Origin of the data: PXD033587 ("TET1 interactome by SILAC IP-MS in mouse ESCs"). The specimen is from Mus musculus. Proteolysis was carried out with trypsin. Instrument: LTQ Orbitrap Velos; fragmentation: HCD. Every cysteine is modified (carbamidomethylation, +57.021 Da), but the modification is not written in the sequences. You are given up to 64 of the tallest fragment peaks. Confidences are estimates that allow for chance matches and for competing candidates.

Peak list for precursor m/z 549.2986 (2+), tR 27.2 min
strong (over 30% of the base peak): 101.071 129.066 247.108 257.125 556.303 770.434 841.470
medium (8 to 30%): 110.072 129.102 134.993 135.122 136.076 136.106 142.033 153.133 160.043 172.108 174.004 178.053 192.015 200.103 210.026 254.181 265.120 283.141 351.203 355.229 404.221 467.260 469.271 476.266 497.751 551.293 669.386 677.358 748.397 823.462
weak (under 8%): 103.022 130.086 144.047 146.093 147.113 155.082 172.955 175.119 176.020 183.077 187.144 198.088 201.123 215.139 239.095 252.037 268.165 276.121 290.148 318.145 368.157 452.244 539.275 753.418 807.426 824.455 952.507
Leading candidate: GAQATLSNTTK(+6) - 99%
Modifications: a heavy SILAC label on K11 | Elemental formula: C38[13C]6H78N14O18 | Mass error: +0.6 ppm | Matched intensity: 59% | Bond coverage: 9 of 10 | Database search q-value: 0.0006 | Protein's organism: Mus musculus | Observed mass: 1096.583 Da | Order not shown by the fragments: G1-A2
Fragment matches: 153.133: y_1, 254.181: y_2, 355.229: y_3, 469.271: y_4, 556.303: y_5, 669.386: y_6, 770.434: y_7, 841.470: y_8, 129.066: b_2, 257.125: b_3, 135.122: y_1-18, 136.106: y_1-17, 452.244: y_4-17, 539.275: y_5-17, 823.462: y_8-18, 952.507: y_9-17, 476.266: y_9-18^2, 101.071: a_2, 172.108: int(AQ-28), 187.144: int(TL-28), 200.103: int(AQ), 201.123: int(LS), 215.139: int(TL)